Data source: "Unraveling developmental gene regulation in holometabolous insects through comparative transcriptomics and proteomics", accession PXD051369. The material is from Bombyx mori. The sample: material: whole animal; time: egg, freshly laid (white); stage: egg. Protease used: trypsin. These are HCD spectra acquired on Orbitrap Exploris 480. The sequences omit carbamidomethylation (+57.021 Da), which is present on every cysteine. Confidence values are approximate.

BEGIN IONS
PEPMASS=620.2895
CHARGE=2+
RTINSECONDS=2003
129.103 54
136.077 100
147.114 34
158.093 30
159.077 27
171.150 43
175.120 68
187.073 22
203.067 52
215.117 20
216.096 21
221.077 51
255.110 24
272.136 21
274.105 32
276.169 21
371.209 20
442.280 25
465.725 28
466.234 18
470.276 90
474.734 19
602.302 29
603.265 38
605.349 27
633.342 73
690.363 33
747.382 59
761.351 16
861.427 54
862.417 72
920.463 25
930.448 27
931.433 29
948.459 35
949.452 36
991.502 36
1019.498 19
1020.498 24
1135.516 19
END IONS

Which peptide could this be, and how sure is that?
1) DRVVYGGNSADS (very high)

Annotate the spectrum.
- 221.077: y2
- 272.136: b2
- 371.209: b3
- 470.276: b4
- 633.342: b5
- 690.363: b6
- 747.382: b7
- 861.427: b8
- 948.459: b9
- 474.734: b9^2
- 1019.498: b10
- 203.067: y2-H2O
- 274.105: y3-H2O
- 255.110: b2-NH3
- 930.448: b9-H2O
- 931.433: b9-NH3
- 465.725: b9-H2O^2
- 442.280: a4
- 605.349: a5
- 920.463: a9
- 991.502: a10
- 159.077: internal SA
- 187.073: internal AD
- 136.077: immonium Y
- 1020.498: b10 13C

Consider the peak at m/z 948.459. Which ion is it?
The peak at m/z 948.459 is b9: the first 9 residues (DRVVYGGNS), charge 1+.

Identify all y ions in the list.
y2.

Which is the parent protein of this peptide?
Low molecular mass lipoprotein PBMHPC-23 (P09338), residues 189 to 200 (not unique: other genes encoding it, 3).

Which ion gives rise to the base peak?
At m/z 136.077 the ion is immonium Y, which denotes the immonium ion of tyrosine.